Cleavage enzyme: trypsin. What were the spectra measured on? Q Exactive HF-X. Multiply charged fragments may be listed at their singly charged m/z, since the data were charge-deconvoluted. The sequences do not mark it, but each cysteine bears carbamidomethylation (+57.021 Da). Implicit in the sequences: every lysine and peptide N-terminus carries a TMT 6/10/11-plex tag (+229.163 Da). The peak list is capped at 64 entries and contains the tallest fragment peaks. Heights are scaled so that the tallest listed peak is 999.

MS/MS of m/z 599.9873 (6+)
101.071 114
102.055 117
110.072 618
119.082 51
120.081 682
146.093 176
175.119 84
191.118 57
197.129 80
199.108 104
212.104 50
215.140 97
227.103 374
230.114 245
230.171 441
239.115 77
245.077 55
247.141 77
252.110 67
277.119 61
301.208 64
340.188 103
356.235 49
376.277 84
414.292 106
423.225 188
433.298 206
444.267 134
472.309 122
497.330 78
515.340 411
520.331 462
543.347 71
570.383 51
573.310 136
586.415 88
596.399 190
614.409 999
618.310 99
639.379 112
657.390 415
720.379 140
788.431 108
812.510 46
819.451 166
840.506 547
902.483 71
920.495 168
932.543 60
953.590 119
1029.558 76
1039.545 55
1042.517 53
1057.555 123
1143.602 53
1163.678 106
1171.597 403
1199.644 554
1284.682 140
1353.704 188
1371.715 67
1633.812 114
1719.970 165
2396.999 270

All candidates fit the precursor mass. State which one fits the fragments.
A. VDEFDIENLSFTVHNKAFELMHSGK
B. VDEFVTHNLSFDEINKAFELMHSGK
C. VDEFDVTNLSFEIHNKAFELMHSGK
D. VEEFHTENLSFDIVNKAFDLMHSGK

Candidate B, VDEFVTHNLSFDEINKAFELMHSGK.

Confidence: near certain, 99%
Ion assignments: 120.081 [imm. F], 110.072 [imm. H], 520.331 [y3], 230.171 [tag ion], 657.390 [y4], 1171.597 [b8], 433.298 [y2], 1353.704 [b10-H2O], 920.495 [b6], 819.451 [b5], 1719.970 [y11], 720.379 [b4], 1284.682 [b9], 573.310 [b3], 444.267 [b2], 1057.555 [b7], 472.309 [internal NK], 102.055 [imm. E], 1633.812 [b12], 639.379 [y4-H2O], 788.431 [y5], 376.277 [y1], 239.115 [internal TH], 247.141 [internal FV], 1029.558 [a7], 543.347 [internal NKA], 902.483 [b6-H2O], 1371.715 [b10], 252.110 [internal HN], 277.119 [internal EF], 245.077 [internal DE], 1039.545 [b7-H2O], 1143.602 [a8]